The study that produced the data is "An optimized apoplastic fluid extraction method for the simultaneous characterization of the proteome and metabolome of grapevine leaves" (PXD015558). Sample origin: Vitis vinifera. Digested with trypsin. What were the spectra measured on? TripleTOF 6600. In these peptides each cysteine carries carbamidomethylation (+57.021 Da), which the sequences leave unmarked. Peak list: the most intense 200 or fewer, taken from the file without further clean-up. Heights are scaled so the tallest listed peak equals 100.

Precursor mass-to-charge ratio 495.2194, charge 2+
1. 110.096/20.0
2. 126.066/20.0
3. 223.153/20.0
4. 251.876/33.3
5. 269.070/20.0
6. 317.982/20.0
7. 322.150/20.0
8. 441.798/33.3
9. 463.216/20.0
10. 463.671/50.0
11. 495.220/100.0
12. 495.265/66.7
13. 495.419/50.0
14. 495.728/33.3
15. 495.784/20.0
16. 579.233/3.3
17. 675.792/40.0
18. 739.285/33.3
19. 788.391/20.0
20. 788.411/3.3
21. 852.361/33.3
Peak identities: [(322.15, "y2 +M[+15.9949]R"), (579.23, "y4 +QE"), (739.29, "y5 +C"), (852.36, "y6 +L"), (223.15, "a2"), (463.22, "precursor-CH4SO(2+)"), (495.22, "precursor(2+)"), (495.73, "precursor(2+) 13C")]
Top candidate: HLCQEM[+15.9949]R
Match probability: 0.99
Could also be: none in contention
Mods: oxidation on M6 | Chemical formula: C38H64N14O13S2 | Monoisotopic mass: 988.4219 Da | Precursor error: +2.4 ppm | Explained intensity: 40% | Cleavages seen: 4 of 6 | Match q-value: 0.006 | Observed mass: 988.424 Da | Order taken from the database: Q4-E5, M6-R7